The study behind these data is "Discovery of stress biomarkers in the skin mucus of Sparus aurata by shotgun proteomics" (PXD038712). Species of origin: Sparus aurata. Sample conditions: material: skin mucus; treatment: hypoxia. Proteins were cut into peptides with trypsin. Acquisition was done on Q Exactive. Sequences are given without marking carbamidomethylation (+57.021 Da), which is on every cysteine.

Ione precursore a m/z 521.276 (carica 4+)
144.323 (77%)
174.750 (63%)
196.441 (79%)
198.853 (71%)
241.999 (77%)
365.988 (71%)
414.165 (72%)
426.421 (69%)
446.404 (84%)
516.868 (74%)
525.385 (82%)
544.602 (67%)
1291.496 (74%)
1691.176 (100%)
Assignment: YYSYGLERKFRPDIFK
Probability correct: 60%
Precursor neutral mass: 2081.075 Da
Matched peaks: 414.165 (b3)